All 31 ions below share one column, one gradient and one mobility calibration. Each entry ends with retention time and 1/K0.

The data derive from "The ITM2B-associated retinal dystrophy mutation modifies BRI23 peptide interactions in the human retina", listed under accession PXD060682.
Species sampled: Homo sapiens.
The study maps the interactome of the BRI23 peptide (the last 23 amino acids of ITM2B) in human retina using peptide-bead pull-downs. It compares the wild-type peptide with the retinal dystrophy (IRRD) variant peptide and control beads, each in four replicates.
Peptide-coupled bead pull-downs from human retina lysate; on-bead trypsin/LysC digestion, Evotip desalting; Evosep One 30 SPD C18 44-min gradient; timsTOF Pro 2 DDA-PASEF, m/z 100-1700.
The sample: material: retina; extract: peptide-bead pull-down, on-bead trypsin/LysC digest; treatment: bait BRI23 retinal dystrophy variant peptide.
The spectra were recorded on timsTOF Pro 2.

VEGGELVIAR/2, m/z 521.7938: 19.4 min, 1/K0 0.861
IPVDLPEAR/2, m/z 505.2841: 27.3 min, 1/K0 0.860
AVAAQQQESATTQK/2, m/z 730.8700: 5.9 min, 1/K0 0.985
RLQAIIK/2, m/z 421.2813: 11.8 min, 1/K0 0.808
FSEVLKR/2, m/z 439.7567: 10.8 min, 1/K0 0.810
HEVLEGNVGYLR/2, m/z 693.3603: 19.9 min, 1/K0 1.009
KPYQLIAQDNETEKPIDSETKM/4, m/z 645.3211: 20.2 min, 1/K0 0.934
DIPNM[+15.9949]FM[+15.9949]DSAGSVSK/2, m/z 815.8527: 33.8 min, 1/K0 1.050
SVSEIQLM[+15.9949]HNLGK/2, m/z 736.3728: 27.0 min, 1/K0 1.030
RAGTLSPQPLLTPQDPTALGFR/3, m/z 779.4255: 34.1 min, 1/K0 0.945
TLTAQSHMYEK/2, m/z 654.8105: 9.8 min, 1/K0 0.987
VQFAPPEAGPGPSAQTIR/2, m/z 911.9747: 25.2 min, 1/K0 1.138
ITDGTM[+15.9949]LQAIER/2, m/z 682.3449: 30.2 min, 1/K0 0.982
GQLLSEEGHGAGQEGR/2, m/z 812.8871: 10.2 min, 1/K0 1.083
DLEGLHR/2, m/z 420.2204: 10.5 min, 1/K0 0.778
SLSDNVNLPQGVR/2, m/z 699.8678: 22.5 min, 1/K0 0.975
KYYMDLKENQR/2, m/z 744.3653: 12.1 min, 1/K0 1.053
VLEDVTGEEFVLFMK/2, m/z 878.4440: 42.1 min, 1/K0 1.193
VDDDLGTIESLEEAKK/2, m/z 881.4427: 29.2 min, 1/K0 1.164
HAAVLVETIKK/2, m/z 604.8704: 11.9 min, 1/K0 0.958
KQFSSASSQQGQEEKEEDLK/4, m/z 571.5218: 8.0 min, 1/K0 0.842
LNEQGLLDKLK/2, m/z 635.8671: 27.8 min, 1/K0 0.996
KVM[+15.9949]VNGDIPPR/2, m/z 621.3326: 42.7 min, 1/K0 0.942
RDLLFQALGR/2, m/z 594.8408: 31.3 min, 1/K0 0.936
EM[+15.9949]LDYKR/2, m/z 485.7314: 10.7 min, 1/K0 0.828
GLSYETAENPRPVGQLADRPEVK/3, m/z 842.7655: 20.2 min, 1/K0 0.981
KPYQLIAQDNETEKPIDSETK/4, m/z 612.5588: 16.6 min, 1/K0 0.899
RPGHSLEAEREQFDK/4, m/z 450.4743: 10.0 min, 1/K0 0.774
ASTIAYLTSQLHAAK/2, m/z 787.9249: 31.9 min, 1/K0 1.127
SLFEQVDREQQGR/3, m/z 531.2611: 19.0 min, 1/K0 0.811
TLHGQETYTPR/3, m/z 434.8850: 8.4 min, 1/K0 0.774